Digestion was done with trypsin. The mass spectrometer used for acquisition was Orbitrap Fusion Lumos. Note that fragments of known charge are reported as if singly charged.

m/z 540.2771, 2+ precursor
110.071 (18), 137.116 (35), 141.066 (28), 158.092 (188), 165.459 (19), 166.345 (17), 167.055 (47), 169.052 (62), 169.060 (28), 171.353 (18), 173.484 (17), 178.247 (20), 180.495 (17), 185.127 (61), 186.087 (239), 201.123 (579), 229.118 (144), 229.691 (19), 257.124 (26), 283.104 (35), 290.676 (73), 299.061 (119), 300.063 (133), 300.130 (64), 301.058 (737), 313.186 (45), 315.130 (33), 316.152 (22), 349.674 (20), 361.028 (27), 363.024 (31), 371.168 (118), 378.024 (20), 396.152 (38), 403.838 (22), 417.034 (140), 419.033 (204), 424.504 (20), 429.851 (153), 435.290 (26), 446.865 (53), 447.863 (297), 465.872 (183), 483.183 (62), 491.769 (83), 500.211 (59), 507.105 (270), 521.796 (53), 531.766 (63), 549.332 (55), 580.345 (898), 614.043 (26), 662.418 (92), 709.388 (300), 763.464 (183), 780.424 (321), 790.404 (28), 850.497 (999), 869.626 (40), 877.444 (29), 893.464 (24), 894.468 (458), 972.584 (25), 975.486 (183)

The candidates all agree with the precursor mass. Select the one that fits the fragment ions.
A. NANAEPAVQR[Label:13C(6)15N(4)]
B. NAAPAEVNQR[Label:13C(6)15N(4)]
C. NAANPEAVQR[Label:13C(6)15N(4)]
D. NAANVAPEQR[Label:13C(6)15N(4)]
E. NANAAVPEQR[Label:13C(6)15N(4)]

A

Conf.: 0.99
Marked peaks: {"a2": 158.092, "b2-17": 169.060, "y1": 185.127, "b2": 186.087, "internal ANA": 257.124, "b3-17": 283.104, "y5^2": 290.676, "b3": 300.130, "y2": 313.186, "internal NAE": 315.130, "b4": 371.168, "b5-17": 483.183, "b5": 500.211, "prec-17^2": 531.766, "y5": 580.345, "y6": 709.388, "y7": 780.424, "y8-17": 877.444, "y8": 894.468}